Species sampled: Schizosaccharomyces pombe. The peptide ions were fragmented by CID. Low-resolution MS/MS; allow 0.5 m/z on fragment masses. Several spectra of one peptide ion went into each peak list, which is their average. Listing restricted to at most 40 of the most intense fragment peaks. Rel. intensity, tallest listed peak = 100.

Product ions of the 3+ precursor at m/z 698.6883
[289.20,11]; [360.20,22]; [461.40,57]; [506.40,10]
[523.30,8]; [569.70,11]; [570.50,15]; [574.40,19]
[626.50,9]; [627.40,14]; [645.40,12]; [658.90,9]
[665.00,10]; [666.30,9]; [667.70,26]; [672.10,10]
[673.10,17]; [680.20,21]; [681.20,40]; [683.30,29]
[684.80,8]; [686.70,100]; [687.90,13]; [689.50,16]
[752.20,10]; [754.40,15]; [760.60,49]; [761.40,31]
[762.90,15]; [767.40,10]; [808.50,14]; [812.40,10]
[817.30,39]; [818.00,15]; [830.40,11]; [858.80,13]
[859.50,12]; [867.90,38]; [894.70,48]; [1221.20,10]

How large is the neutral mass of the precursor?
From (m/z − 1.00728) × 3 we get 2093.043 Da.

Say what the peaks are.
289.20 y2 +NR
360.20 y3 +A
461.40 y4 +T
574.40 y5 +L
645.40 y6 +A
760.60 y7 +D
762.90 y13++
570.50 b6
683.30 b7 +I
830.40 b8 +F
667.70 b12++
817.30 b15++ +DAL
867.90 b16++ +T
627.40 y6-H2O
658.90 b12-H2O++
752.20 b14-H2O++
808.50 b15-H2O++
894.70 b17-H2O++
812.40 y14++ or b8-H2O
761.40 y7 iso1

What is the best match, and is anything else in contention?
QASPSVIFFDEIDALTANR [firm, 99%]

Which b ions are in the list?
b6, b7, b8, b12, b15 and b16.

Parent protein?
ATPase family gene 2 protein (afg2, O60058), residues 639 to 657.

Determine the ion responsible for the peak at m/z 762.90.
m/z 762.90 is labelled y13++, which refers to the last 13 residues (IFFDEIDALTANR), charge 2+.